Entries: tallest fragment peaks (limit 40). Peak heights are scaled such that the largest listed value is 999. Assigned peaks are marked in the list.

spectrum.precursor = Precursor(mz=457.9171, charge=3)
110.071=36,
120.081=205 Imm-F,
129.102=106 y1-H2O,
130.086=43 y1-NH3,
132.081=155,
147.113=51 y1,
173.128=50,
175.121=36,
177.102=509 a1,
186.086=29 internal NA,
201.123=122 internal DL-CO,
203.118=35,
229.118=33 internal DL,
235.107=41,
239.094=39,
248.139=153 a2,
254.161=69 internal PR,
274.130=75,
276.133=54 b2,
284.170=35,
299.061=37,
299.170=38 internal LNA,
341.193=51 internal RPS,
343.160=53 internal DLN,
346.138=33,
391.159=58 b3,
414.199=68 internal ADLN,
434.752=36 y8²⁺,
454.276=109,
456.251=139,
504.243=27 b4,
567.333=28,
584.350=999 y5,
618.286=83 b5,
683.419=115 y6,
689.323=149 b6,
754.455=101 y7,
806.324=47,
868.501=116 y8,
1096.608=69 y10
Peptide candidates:
  [Carbamidomethyl]-FADLNAVPRPSK [0.70]
Observed mass: 1370.729 Da

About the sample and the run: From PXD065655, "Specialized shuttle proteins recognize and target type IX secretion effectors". The biological material was derived from Flavobacterium johnsoniae. Conditions of this sample: strain: CJ1827 (streptomycin-resistant derivative of ATCC 17061); material: cell lysate; medium: Casitone Yeast Extract (CYE); extract: anti-GFP co-immunoprecipitation after DSSO cross-linking. The digesting enzyme was trypsin. These spectra were measured on Q Exactive Plus. Charge deconvolution was applied to those fragments whose charge was readable.